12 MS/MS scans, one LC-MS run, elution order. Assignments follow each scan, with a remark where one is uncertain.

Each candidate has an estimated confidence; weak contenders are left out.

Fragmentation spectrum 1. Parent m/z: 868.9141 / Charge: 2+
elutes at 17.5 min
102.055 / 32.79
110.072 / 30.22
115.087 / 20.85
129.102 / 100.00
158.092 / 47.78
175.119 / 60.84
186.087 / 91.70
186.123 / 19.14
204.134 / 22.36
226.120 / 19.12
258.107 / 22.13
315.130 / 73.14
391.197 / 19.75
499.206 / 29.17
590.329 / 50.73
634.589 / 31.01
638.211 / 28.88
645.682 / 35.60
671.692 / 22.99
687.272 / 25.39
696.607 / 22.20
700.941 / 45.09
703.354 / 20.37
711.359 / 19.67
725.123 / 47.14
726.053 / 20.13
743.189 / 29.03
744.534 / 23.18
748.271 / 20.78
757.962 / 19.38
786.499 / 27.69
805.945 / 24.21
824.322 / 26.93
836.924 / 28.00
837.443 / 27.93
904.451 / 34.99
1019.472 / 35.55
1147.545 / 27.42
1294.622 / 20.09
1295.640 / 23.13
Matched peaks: 175.119 = y1 +R; 391.197 = y3 +S(+27.99)T; 590.329 = y5 +KA; 904.451 = y8 +QAD; 1019.472 = y9 +D; 1294.622 = y11 +FK; 186.087 = b2 +NA; 315.130 = b3 +E; 158.092 = a2; 102.055 = immonium E
Matches:
1. NAEQFKDQADKAS(+27.99)TR (about even, 60%)
2. NAEQFKDQADKAST(+27.99)R (less likely, 25%)
These differ only in where the modification sits.
Protein's organism: Mus musculus | Measured neutral mass: 1735.814 Da

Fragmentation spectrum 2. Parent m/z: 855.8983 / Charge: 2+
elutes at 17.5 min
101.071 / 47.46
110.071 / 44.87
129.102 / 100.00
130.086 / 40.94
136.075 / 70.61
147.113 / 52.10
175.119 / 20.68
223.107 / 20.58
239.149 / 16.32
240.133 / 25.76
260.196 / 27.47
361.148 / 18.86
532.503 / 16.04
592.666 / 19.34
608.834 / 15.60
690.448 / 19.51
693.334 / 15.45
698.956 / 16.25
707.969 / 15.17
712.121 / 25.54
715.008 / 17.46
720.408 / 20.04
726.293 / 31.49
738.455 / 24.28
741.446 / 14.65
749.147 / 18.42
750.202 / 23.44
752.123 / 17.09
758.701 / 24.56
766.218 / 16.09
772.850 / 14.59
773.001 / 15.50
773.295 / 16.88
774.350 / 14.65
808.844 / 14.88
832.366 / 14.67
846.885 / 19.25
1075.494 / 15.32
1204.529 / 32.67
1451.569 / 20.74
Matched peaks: 147.113 = y1 +K; 260.196 = y2 +I; 832.366 = y6; 1075.494 = y8 +DK; 1204.529 = y9 +E; 774.350 = y12^2 +SQK; 1451.569 = b11; 726.293 = b11^2; 129.102 = y1-H2O; 130.086 = y1-NH3; 361.148 = b3-H2O; 223.107 = a2; 846.885 = precursor-H2O^2; 101.071 = immonium Q; 136.075 = immonium Y
Matches:
1. YSQKEDKYEEEIK with a sodium ion in place of a proton (+21.982 Da) (unlocalised) (highly likely, 90%)
Measured neutral mass: 1709.782 Da

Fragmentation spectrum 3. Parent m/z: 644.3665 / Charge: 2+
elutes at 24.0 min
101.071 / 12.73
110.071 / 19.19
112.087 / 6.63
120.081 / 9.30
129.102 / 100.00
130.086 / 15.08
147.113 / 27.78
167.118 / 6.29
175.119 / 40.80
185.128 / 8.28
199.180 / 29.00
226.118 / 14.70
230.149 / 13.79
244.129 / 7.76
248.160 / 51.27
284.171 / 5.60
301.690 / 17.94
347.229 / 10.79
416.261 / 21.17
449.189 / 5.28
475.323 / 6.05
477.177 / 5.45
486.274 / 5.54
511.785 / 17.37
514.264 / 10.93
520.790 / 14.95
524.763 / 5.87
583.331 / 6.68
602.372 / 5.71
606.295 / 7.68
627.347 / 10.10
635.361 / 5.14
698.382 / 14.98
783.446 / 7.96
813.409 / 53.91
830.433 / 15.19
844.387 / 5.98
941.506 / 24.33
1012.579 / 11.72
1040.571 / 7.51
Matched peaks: 147.113 = y1 +K; 248.160 = y2 +T; 347.229 = y3 +V; 475.323 = y4 +K; 284.171 = b2 +(+27.99)-VR; 514.264 = b4 +TE; 627.347 = b5 +L; 698.382 = b6 +A; 813.409 = b7 +D; 941.506 = b8 +K; 1040.571 = b9 +V; 520.790 = b9^2; 129.102 = y1-H2O; 130.086 = y1-NH3; 230.149 = y2-H2O; 511.785 = b9-H2O^2; 1012.579 = a9; 635.361 = precursor-H2O^2; 185.128 = int(LA); 244.129 = int(DK); 112.087 = immonium R-NH3
Matches:
1. (+27.99)-VRTELADKVTK (highly likely, 85%)
Modified residues: formylation on the N-terminus | Protein's organism: Mus musculus | Measured neutral mass: 1286.718 Da

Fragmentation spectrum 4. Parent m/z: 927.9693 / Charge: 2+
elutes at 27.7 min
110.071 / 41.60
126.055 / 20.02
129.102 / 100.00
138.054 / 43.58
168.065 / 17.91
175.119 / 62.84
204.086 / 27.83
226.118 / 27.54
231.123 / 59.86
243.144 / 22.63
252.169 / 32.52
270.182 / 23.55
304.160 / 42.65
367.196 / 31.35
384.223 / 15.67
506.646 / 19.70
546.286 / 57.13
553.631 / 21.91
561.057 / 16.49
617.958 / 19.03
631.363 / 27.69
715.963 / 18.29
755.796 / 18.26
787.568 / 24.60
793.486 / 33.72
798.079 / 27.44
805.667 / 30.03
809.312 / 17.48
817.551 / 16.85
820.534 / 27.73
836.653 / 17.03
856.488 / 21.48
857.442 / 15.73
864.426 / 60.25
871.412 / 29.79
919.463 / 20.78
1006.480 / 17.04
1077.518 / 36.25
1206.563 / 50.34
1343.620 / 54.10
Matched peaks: 175.119 = y1 +R; 304.160 = y2 +E; 546.286 = y4 +LE; 1006.480 = y8; 1077.518 = y9 +A; 1206.563 = y10 +E; 1343.620 = y11 +H; 270.182 = b2 +(+27.99)-LK; 384.223 = b3 +N; 252.169 = b2-H2O; 367.196 = b3-NH3; 631.363 = b5-H2O; 919.463 = precursor-NH3^2; 243.144 = int(KN); 110.071 = immonium H
Matches:
1. (+27.99)-LKNKHEAMITDLEER (more likely than not, 80%)
2. LK(+27.99)NKHEAMITDLEER (less likely, 10%)
These differ only in where the modification sits.
Protein's organism: Mus musculus | Measured neutral mass: 1853.924 Da

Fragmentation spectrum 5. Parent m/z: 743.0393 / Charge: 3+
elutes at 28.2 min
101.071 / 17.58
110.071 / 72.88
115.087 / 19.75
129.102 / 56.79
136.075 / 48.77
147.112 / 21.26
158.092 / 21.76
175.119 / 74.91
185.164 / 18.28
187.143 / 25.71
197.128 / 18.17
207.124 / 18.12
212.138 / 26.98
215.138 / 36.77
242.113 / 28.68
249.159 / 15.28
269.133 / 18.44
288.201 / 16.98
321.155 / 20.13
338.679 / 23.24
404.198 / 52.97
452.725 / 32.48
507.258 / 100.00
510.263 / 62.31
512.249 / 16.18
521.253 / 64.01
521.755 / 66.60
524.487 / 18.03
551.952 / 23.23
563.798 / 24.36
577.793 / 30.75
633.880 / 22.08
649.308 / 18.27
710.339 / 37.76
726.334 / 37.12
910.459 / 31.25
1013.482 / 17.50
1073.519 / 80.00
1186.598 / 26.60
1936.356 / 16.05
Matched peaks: 175.119 = y1 +R; 510.263 = y4 +TAY; 726.334 = y6 +TD; 910.459 = y8 +AI; 1073.519 = y9 +Y; 1186.598 = y10 +I; 710.339 = b5; 404.198 = b6^2 +P; 452.725 = b7^2 +P; 521.253 = b8^2 +H; 577.793 = b9^2 +I; 158.092 = y1-NH3; 321.155 = y2-NH3; 512.249 = b8-H2O^2; 129.102 = a1; 187.143 = int(IT-CO); 197.128 = int(IT-H2O); 215.138 = int(IT); 110.071 = immonium H; 136.075 = immonium Y; 521.755 = b8^2 13C
Matches:
1. (+27.99)-KRHEMPPHIYAITDTAYR (less likely, 20%)
2. K(+27.99)RHEMPPHIYAITDTAYR (less likely, 5%)
These differ only in where the modification sits.
Measured neutral mass: 2226.096 Da

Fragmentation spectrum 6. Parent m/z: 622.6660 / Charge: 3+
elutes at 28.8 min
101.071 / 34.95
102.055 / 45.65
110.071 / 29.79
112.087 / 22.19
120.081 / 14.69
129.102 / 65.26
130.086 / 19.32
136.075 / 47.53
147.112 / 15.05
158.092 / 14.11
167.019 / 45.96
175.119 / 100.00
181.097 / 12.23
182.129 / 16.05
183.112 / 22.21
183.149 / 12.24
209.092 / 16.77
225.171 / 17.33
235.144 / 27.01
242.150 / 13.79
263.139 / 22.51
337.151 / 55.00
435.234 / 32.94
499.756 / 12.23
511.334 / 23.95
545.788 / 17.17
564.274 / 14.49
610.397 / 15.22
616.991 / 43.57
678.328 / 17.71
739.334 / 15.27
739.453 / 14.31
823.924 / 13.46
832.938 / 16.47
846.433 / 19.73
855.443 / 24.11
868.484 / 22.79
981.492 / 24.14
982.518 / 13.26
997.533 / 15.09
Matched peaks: 175.119 = y1 +R; 435.234 = y7^2; 499.756 = y8^2 +E; 564.274 = y9^2 +E; 678.328 = y11^2 +VE; 855.443 = y14^2 +IQL; 511.334 = b4; 610.397 = b5 +V; 739.453 = b6 +E; 868.484 = b7 +E; 997.533 = b8 +E; 846.433 = b14^2; 158.092 = y1-NH3; 739.334 = y6-NH3; 981.492 = y8-NH3; 616.991 = precursor-NH3^3; 101.071 = immonium Q; 102.055 = immonium E; 112.087 = immonium R-NH3
Matches:
1. RIQLVEEELD(-18.01)RAQER (more likely than not, 70%)
2. RIQLVEEELDRAQE(-18.01)R (less likely, 15%)
These differ only in where the modification sits.
Measured neutral mass: 1864.976 Da

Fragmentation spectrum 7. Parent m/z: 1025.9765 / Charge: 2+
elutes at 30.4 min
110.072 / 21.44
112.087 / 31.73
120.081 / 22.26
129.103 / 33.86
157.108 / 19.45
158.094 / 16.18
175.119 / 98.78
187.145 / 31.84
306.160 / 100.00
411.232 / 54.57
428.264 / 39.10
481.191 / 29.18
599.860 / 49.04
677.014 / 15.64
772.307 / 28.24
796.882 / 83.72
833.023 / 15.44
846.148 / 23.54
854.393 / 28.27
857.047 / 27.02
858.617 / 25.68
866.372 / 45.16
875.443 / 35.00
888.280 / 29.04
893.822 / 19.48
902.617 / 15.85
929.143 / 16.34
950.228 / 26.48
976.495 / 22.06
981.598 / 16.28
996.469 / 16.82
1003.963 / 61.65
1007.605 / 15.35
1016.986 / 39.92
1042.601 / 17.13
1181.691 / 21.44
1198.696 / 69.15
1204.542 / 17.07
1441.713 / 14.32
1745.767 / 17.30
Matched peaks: 175.119 = y1 +R; 306.160 = y2 +M; 875.443 = y7; 1441.713 = y12; 481.191 = b4; 157.108 = y1-H2O; 158.094 = y1-NH3; 187.145 = a2; 110.072 = immonium H; 112.087 = immonium R-NH3
Matches:
1. TLEDEAKTHEAQIQEMR with a sodium ion in place of a proton (+21.982 Da); the site is not settled (about even, 40%)
Measured neutral mass: 2049.938 Da

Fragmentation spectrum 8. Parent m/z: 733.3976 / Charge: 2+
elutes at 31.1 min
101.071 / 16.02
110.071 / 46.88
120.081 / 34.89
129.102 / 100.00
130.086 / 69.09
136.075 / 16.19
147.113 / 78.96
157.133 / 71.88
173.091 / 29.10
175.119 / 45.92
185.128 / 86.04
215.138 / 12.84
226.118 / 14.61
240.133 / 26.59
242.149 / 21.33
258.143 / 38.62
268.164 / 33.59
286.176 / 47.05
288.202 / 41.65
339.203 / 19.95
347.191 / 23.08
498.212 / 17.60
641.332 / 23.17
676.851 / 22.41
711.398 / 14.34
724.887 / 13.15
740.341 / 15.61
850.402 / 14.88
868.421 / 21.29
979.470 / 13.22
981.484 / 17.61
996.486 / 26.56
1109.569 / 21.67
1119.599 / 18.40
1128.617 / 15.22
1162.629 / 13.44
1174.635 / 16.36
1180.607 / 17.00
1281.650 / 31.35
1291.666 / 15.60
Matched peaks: 147.113 = y1 +K; 347.191 = y3 +AE; 498.212 = y4 +E(+21.98); 740.341 = y6 +LE; 868.421 = y7 +K; 996.486 = y8 +Q; 1109.569 = y9 +L; 1180.607 = y10 +A; 1281.650 = y11 +T; 641.332 = y11^2; 676.851 = y12^2 +A; 185.128 = b2 +LA; 286.176 = b3 +T; 1119.599 = b10; 129.102 = y1-H2O; 130.086 = y1-NH3; 258.143 = y2-H2O; 979.470 = y8-NH3; 268.164 = b3-H2O; 339.203 = b4-H2O; 157.133 = a2; 724.887 = precursor-NH3^2; 173.091 = int(AT); 242.149 = int(LQ); 101.071 = immonium Q
Matches:
1. LATALQKLEEAEK with a sodium ion in place of a proton (+21.982 Da); the site is not settled (highly likely, 90%)
Measured neutral mass: 1464.781 Da

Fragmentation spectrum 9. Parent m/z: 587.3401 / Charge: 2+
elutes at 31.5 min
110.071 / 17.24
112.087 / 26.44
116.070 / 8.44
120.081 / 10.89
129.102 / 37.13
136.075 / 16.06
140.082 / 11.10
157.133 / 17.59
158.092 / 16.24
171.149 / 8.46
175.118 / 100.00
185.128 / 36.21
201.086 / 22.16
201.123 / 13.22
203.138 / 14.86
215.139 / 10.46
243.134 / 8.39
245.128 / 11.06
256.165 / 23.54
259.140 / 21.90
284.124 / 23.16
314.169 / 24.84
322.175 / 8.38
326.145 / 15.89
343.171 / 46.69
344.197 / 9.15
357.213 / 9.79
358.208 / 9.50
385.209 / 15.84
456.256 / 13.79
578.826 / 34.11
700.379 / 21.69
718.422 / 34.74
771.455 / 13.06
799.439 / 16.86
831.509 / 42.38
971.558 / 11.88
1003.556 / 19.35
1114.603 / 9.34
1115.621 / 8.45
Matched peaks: 175.118 = y1 +R; 718.422 = y6; 831.509 = y7 +L; 1003.556 = y9 +GD; 343.171 = b3 +R(+14.02)GD; 456.256 = b4 +L; 700.379 = b6 +PF; 799.439 = b7 +V; 158.092 = y1-NH3; 259.140 = y2-NH3; 358.208 = y3-NH3; 326.145 = b3-NH3; 771.455 = a7; 578.826 = precursor-NH3^2; 201.123 = int(VT); 245.128 = int(PF); 344.197 = int(PFV); 112.087 = immonium R-NH3; 120.081 = immonium F
Matches:
1. R(+14.02)GDLPFVVTR (more likely than not, 80%)
2. RGD(+14.02)LPFVVTR (less likely, 10%)
These differ only in where the modification sits.
Protein's organism: Mus musculus | Measured neutral mass: 1172.666 Da

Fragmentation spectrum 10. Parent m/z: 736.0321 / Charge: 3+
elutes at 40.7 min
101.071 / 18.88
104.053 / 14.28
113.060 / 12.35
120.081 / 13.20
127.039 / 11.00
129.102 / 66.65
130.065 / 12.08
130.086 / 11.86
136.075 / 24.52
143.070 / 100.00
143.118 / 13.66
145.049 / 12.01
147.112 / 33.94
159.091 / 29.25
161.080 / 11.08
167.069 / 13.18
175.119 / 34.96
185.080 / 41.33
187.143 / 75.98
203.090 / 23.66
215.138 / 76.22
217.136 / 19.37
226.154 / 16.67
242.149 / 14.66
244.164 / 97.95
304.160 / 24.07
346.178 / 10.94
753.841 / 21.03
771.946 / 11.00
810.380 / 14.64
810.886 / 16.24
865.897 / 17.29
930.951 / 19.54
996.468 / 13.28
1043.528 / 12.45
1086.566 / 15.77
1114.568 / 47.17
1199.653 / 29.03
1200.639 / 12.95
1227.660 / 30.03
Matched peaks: 175.119 = y1 +R; 304.160 = y2 +E; 753.841 = y12^2; 810.380 = y13^2 +I; 930.951 = y15^2 +LQ; 996.468 = y16^2 +M; 215.138 = b2 +TL; 346.178 = b3 +M; 865.897 = y14-NH3^2; 187.143 = a2; 101.071 = immonium Q; 104.053 = immonium M; 810.886 = y13^2 13C
Matches:
1. TLMLQIAKQ(+0.98)EMEREAEER (more likely than not, 75%)
Measured neutral mass: 2205.074 Da

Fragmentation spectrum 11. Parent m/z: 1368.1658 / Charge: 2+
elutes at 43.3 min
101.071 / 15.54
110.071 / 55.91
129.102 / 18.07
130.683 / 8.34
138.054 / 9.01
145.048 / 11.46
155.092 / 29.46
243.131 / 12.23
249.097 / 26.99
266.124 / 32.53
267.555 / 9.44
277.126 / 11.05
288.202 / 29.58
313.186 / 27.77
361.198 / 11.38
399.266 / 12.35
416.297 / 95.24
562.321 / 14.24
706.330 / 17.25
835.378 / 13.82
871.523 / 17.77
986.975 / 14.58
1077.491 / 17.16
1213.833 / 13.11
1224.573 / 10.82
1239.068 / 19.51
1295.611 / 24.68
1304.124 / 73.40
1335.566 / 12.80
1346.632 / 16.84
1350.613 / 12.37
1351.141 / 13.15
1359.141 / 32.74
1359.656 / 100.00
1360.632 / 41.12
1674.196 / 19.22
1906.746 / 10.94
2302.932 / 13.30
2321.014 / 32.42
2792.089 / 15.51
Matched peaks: 416.297 = y3 +RLK; 871.523 = y7; 313.186 = b3 +IAQ; 706.330 = b6 +LE(+21.98)E; 835.378 = b7 +E; 1077.491 = b9 +LE; 1335.566 = b11 +EE; 129.102 = y1-H2O; 399.266 = y3-NH3; 1359.141 = precursor-H2O^2; 1359.656 = precursor-NH3^2; 101.071 = immonium Q
Matches:
1. IAQLEEELEEEQGNTELINDRLK plus a sodium ion in place of a proton (+21.982 Da), site not determined (about even, 40%)
Measured neutral mass: 2734.317 Da

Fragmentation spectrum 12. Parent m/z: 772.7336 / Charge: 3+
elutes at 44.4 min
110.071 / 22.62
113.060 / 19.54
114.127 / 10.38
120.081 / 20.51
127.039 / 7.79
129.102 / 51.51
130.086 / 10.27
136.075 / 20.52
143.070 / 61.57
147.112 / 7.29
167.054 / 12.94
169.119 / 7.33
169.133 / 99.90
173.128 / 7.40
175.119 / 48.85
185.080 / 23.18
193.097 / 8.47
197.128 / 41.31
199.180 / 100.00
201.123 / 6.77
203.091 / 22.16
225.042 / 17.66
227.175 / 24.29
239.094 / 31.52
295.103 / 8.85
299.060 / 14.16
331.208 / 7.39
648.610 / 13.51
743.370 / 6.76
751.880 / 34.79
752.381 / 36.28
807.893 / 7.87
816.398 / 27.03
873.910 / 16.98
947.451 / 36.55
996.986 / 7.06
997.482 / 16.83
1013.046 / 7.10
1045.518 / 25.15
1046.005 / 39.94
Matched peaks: 175.119 = y1 +R; 816.398 = y14^2; 873.910 = y15^2 +D; 947.451 = y16^2 +F; 996.986 = y17^2 +V; 1045.518 = y18^2 +P; 227.175 = b2 +IL; 807.893 = y14-NH3^2; 199.180 = a2; 120.081 = immonium F
Matches:
1. ILPVFDEPPNPTNVEESLKR, carrying a sodium ion in place of a proton (+21.982 Da) at an undetermined site (about even, 40%)
Measured neutral mass: 2315.179 Da

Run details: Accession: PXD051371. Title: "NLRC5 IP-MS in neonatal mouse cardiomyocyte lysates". The sample is from Mus musculus. The digestion used trypsin. For these measurements the instrument was Q Exactive HF and fragmentation was done by HCD.